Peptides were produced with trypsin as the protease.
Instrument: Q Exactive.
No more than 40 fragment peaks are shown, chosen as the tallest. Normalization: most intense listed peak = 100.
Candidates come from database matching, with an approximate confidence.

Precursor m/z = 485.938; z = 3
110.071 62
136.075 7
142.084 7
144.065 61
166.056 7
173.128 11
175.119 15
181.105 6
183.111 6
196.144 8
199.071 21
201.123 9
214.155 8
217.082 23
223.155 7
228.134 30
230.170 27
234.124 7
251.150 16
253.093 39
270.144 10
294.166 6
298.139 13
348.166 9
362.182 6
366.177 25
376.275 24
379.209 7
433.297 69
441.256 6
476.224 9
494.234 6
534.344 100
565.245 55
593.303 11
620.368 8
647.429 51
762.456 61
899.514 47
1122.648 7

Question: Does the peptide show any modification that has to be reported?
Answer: Yes, specifically a TMT 6/10/11-plex tag on K11.

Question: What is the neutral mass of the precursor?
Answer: 1454.792 Da, i.e. (m/z − 1.00728) × 3.

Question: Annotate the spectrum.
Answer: 110.071 immonium H | 173.128 int. TV-CO | 183.111 int. TV-H2O | 199.071 b2-H2O | 201.123 int. TV | 217.082 b2 | 223.155 int. IH-CO | 228.134 int. VQ | 230.170 whole tag | 251.150 int. IH | 253.093 int. HD | 298.139 b3-H2O | 366.177 int. IHD | 376.275 y1 | 379.209 int. QIH | 433.297 y2 | 441.256 y6-H2O²⁺ | 494.234 int. QIHD | 534.344 y3 | 620.368 y9²⁺ | 647.429 y4 | 762.456 y5 | 899.514 y6 | 1122.648 y8-H2O

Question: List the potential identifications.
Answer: DTVQIHDITGK[TMT6plex]
Est. probability: 0.99
Not ruled out: none found

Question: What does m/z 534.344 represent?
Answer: It is y3 at m/z 534.344: the last 3 residues (TGK), charge 1+.

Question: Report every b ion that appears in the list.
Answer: b2.

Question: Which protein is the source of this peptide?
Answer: Fibrinogen gamma chain (FGG, P02679), residues 167 to 177.